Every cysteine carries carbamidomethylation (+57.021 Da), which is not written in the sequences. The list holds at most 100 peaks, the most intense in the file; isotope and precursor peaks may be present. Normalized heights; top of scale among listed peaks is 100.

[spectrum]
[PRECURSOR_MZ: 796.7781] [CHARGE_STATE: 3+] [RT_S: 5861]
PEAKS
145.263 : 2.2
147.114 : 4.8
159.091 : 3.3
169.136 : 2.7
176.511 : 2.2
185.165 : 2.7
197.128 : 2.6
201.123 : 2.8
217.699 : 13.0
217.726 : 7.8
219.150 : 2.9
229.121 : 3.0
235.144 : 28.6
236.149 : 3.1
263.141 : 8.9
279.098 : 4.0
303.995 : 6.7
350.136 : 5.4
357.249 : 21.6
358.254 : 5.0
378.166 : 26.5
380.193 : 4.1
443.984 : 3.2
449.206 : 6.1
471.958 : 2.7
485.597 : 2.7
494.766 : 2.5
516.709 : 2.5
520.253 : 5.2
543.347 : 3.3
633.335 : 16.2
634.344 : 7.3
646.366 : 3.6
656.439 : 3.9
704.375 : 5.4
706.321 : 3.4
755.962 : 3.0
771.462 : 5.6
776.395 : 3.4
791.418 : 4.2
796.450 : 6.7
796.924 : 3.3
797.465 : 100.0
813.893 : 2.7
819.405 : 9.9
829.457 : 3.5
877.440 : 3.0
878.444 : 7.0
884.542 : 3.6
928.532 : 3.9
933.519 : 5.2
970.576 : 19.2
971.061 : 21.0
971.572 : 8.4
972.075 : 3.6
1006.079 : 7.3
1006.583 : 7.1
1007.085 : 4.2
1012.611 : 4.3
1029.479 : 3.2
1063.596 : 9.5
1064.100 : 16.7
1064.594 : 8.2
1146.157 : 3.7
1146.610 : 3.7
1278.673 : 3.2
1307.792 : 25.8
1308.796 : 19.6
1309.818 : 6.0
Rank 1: VYDAPGVEHIPVVQIDLSVPLK
Confidence: secure, 99%
Precursor mass error: +1.0 ppm | Explained intensity: 52% | Cleavages seen: 11 of 21 | Measured neutral mass: 2387.312 Da | Order not fixed by the main ion series: V1-Y2, P5-I10, P11-V13, S18-V19, P20-L21
Marked peaks: 147.114 -> y1 | 169.136 -> internal PV-CO | 197.128 -> internal PV | 201.123 -> internal LS | 229.121 -> internal VE | 235.144 -> a2 | 236.149 -> a2 isotope | 263.141 -> b2 | 279.098 -> internal YD | 350.136 -> internal YDA | 357.249 -> y3 | 358.254 -> y3 isotope | 378.166 -> b3 | 380.193 -> internal EHI | 449.206 -> b4 | 520.253 -> internal PGVEH | 543.347 -> y5 | 633.335 -> internal PGVEHI | 634.344 -> internal PGVEHI isotope | 656.439 -> y6 | 771.462 -> y7 | 884.542 -> y8 | 970.576 -> y18 2+ | 1006.079 -> y19 2+ | 1006.583 -> y19 2+ isotope | 1007.085 -> y19 2+ 2nd isotope | 1012.611 -> y9 | 1063.596 -> y20 2+ | 1064.100 -> y20 2+ isotope | 1064.594 -> y20 2+ 2nd isotope | 1307.792 -> y12 | 1308.796 -> y12 isotope

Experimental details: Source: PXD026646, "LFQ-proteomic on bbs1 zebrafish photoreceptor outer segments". The sample was taken from Danio rerio. The sample: material: photoreceptor outer segments (retina); genotype: wild type sibling; time: adult, 5 months; extract: sucrose gradient enriched outer segments. Digestion was done with trypsin. Measured on Q Exactive HF (HCD).